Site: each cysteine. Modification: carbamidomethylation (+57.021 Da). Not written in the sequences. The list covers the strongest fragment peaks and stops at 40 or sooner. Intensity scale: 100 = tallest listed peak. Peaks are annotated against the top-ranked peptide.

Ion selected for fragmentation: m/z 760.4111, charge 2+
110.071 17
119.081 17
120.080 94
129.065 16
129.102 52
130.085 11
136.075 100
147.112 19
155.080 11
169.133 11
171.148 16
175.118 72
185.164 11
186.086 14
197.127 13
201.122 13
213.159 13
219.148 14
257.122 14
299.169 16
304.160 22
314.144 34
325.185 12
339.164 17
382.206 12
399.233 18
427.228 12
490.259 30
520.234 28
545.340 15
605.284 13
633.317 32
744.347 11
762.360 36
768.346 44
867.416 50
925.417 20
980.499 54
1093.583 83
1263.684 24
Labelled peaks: 175.118 y1 +R, 490.259 y4 +VTD, 605.284 y5 +D, 768.346 y6 +Y, 867.416 y7 +V, 980.499 y8 +L, 1093.583 y9 +L, 1263.684 y11 +GI, 129.065 b2 +GA, 257.122 b3 +Q, 314.144 b4 +G, 427.228 b5 +I, 399.233 a5, 185.164 int. LV-CO, 186.086 int. QG, 201.122 int. VT, 213.159 int. LV, 299.169 int. QGI, 136.075 imm. Y
Plausible peptides:
#1 GAQGILLVYDVTDR	99%
Formula: C67H110N18O22
Bonds covered: 10 of 13
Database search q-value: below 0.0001
Order not fixed by the main ion series: G1-A2, V11-D13

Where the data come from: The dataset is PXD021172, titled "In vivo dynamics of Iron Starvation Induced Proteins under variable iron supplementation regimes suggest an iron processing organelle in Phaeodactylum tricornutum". The material is from Phaeodactylum tricornutum. Peptides were generated by digestion with trypsin. Spectra from Q Exactive Plus.